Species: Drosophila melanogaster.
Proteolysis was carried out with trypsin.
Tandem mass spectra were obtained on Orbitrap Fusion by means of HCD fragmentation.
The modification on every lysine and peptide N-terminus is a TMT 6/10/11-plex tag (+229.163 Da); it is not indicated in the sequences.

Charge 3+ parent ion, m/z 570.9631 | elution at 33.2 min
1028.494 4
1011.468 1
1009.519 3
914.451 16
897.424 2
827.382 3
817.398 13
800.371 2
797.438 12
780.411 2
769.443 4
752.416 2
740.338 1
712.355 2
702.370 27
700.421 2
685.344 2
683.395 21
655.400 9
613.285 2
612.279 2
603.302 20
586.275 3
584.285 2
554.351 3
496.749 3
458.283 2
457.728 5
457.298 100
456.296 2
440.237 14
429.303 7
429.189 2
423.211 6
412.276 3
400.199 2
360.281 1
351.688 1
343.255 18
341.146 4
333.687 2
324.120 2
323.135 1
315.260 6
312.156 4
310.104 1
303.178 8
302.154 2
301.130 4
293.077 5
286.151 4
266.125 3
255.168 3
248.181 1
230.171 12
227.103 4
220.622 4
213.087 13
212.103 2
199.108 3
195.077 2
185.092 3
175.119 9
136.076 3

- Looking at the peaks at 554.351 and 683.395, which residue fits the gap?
  The separation is 129.044, consistent with glutamate (E) at residue mass 129.043.

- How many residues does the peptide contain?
  It contains 12 residues.

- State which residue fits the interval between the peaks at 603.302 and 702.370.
  The interval measures 99.068 and matches valine (V), residue mass 99.068.

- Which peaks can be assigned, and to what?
  136.08	immonium Y
175.12	y1+
185.09	int(PD-CO)
199.11	int(PE-CO)
212.10	int(NP)
213.09	int(PD)
220.62	y3++
227.10	int(PE)
230.17	intact tag
266.13	int(HQ)
286.15	y2-NH3+
301.13	int(YH)
302.15	y4++
303.18	y2+
312.16	int(PDV)
315.26	a1+
323.14	int(NPE-H2O)
341.15	int(NPE)
343.26	b1+
351.69	y5++
400.20	y6-H2O++
423.21	y3-NH3+
429.19	int(YHQ)
429.30	a2+
440.24	y3+
457.30	b2+
457.73	y7++
554.35	b3+
586.28	y4-NH3+
603.30	y4+
612.28	int(PDVYH)
655.40	a4+
683.40	b4+
685.34	y5-NH3+
702.37	y5+
740.34	int(PDVYHQ)
769.44	a5+
780.41	b5-NH3+
797.44	b5+
800.37	y6-NH3+
817.40	y6+
897.42	y7-NH3+
914.45	y7+
1009.52	b7+
1011.47	y8-NH3+
1028.49	y8+

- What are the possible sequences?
  LNPENPDVYHQR
Estimated confidence: very strong
Not ruled out: none in contention

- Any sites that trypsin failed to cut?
  Missed cleavages: none.

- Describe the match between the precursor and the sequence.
  The theoretical m/z is 570.9636, which gives an error of -0.8 ppm.

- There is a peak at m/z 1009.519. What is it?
  The peak at m/z 1009.519 is the ion b7+, which here means the first 7 residues (LNPENPD), charge 1+.

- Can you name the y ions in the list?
  y1, y2, y3, y4, y5, y6, y7 and y8.